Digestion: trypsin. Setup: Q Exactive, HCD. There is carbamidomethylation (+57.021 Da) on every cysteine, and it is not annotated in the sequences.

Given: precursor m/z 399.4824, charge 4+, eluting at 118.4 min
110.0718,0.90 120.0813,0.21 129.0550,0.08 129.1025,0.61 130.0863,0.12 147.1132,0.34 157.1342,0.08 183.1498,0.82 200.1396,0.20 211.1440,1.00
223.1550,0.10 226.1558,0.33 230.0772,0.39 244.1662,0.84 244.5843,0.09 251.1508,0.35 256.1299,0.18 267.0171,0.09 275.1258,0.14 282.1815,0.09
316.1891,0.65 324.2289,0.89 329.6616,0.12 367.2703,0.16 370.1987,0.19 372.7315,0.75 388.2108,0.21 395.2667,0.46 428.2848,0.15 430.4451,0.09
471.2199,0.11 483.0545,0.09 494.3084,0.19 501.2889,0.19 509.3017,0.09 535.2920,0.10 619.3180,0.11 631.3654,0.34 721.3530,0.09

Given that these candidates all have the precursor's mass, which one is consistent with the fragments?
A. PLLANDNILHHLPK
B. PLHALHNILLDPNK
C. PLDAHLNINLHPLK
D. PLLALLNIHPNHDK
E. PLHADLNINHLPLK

A, which is PLLANDNILHHLPK.

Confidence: 0.99
Explained peaks:
110.07: Imm-H
129.10: y1-H2O
130.09: y1-NH3
147.11: y1
183.15: a2
211.14: b2
223.16: internal LH-CO
226.16: y2-H2O
230.08: internal ND
244.17: y2
251.15: internal LH
275.13: internal HH
316.19: y5++
324.23: b3
367.27: a4
372.73: y6++
388.21: internal LHH
395.27: b4
494.31: y4
509.30: b5
535.29: y9-NH3++
631.37: y5
721.35: b7-NH3